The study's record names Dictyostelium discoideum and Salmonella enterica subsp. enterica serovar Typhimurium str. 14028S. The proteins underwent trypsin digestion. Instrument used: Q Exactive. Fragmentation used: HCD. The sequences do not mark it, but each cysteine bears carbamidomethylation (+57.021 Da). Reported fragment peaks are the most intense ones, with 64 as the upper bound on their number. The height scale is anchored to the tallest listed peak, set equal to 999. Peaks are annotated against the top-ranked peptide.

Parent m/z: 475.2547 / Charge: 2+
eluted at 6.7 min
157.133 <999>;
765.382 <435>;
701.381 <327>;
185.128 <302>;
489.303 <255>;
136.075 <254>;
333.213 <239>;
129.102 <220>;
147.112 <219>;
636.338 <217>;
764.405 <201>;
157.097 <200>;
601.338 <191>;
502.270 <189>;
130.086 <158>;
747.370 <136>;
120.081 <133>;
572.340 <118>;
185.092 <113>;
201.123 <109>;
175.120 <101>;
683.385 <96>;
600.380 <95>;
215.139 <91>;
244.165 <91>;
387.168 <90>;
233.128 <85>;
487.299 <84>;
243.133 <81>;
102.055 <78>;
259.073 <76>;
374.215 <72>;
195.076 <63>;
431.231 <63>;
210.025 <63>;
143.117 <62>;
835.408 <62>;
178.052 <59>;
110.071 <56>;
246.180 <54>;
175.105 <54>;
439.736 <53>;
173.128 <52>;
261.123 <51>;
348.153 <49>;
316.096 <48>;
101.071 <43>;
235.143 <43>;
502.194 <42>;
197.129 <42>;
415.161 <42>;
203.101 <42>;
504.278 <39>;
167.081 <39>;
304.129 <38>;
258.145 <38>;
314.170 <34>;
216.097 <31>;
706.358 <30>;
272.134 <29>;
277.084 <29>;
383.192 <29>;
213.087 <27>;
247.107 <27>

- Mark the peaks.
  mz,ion
147.112,y1
246.180,y2
333.213,y3
489.303,y5
636.338,y6
765.382,y7
383.192,y7^2+
439.736,y8^2+
185.128,b2
314.170,b3
129.102,y1-H2O
130.086,y1-NH3
572.340,y6-CH4SO
701.381,y7-CH4SO
747.370,y7-H2O
157.133,a2
157.097,GV internal
215.139,LE-CO internal
243.133,LE internal
259.073,EM[Oxidation]-H2O internal
277.084,EM[Oxidation] internal
304.129,M[Oxidation]GV internal
102.055,Imm-E

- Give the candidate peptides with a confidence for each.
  {"ALEM[Oxidation]GVSVK": 0.99}

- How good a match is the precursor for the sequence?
  The expected m/z is 475.2548, making the error -0.2 ppm.

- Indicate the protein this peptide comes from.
  Probable plasma membrane ATPase (patB, P54679, Dictyostelium discoideum), residues 645 to 653.

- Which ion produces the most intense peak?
  It is a2 at m/z 157.133: the first 2 residues (AL), charge 1+, minus CO.

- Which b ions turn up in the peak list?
  b2 and b3.